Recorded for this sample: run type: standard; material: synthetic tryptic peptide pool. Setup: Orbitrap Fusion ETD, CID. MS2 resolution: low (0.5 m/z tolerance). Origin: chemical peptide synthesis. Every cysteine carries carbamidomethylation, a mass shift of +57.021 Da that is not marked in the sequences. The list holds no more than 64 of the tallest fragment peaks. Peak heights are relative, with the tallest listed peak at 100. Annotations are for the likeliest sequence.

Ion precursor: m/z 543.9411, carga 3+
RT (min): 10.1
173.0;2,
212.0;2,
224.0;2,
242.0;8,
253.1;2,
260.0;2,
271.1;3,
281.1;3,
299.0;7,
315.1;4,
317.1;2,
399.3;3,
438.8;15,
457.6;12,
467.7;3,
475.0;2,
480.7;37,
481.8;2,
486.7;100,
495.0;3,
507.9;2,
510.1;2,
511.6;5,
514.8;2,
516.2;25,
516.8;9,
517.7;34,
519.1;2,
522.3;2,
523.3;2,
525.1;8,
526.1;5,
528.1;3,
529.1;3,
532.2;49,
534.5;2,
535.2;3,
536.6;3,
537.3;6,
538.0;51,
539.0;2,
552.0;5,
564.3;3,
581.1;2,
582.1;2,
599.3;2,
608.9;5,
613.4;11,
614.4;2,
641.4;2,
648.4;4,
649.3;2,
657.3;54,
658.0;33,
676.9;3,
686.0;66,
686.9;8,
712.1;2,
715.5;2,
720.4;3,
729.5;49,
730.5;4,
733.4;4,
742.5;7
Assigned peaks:
315.1	y3
641.4	y6
516.2	y9^2
657.3	y12^2
438.8	y12^3
686.0	y13^2
457.6	y13^3
729.5	y14^2
173.0	b2
260.0	b3
317.1	b4
528.1	b6
599.3	b7
538.0	prec-H2O^3
Sequence: GDSGPNAPHRTPQPAK, almost certain
Modified residues: none; Molecular formula: C68H108N24O23; Share of listed intensity explained: 41%; Bonds covered: 7 of 15; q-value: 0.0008